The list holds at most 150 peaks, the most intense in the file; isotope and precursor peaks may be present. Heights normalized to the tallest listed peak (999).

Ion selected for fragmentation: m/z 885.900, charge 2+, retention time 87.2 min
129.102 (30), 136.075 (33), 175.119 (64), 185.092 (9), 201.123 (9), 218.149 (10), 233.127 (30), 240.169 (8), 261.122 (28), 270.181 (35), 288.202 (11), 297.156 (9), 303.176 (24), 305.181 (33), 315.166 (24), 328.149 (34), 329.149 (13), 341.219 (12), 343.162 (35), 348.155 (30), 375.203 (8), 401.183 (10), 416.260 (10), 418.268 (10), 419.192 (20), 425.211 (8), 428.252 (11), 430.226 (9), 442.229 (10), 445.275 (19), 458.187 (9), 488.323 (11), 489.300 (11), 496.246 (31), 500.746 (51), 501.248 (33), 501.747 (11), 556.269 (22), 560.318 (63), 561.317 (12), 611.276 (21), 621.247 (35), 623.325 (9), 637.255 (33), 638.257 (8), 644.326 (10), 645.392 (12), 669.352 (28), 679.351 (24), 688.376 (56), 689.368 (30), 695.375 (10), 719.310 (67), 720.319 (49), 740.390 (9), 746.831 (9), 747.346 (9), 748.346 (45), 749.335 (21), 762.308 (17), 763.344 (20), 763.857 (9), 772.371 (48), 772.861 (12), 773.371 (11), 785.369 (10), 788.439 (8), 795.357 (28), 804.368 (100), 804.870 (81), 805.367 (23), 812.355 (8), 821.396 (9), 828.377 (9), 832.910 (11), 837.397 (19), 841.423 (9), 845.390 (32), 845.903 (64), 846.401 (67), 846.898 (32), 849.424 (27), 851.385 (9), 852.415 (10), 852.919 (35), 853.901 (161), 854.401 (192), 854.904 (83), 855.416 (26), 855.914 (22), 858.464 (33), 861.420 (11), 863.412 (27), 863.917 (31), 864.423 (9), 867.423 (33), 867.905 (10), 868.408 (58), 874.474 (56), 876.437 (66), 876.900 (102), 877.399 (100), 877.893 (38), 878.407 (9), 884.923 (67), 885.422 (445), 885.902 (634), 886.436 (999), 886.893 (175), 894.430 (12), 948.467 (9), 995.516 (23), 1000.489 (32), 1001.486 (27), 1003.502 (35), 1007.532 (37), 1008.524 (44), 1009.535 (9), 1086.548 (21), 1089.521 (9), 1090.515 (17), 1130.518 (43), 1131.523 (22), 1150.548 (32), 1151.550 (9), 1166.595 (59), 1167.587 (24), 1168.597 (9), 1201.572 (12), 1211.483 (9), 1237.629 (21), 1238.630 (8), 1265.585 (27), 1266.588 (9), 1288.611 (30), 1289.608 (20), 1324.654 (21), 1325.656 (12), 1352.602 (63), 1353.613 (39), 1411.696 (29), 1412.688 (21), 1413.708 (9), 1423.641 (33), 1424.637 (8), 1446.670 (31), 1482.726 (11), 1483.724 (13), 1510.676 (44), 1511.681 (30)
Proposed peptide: FP[Oxidation]SASDM[Oxidation]ESVQGSIQR
ID confidence: 0.50
Other possibilities: none in contention
Neutral mass: 1769.785 Da
Ions assigned: y1 (175.119) | a2 (233.127) | b2 (261.122) | int(SVQ-18) (297.156) | y2 (303.176) | int(SVQ) (315.166) | b3 (348.155) | b4-18 (401.183) | y3 (416.260) | b4 (419.192) | y5 (560.318) | y5 13C (561.317) | b6 (621.247) | y6 (688.376) | y14-18^2 (746.831) | y15^2 (812.355) | prec-64^2 (853.901) | prec-64^2 13C (854.401) | prec-64^2 13C2 (854.904) | y8 (874.474) | prec-18^2 (876.900) | prec-18^2 13C (877.399) | prec-18^2 13C2 (877.893) | prec^2 (885.902) | y9 (1003.502) | y10-64 (1086.548) | y10 (1150.548) | y10 13C (1151.550) | y11-64 (1201.572) | b11 (1211.483) | y11 (1265.585) | y11 13C (1266.588) | y12-64 (1288.611) | y12-64 13C (1289.608) | y12 (1352.602) | y12 13C (1353.613) | y13 (1423.641) | y13 13C (1424.637) | y14-64 (1446.670) | y14 (1510.676) | y14 13C (1511.681)

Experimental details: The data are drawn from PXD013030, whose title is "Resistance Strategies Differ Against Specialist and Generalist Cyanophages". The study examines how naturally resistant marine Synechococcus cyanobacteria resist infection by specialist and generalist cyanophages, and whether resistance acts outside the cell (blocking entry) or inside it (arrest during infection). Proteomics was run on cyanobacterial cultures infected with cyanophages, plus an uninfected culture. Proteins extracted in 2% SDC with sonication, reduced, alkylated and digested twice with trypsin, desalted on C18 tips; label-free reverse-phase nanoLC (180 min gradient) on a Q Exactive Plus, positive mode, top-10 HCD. Sample conditions: organism: Synechococcus; treatment: cyanophage infection. Digest: trypsin. Fragmentation technique: HCD.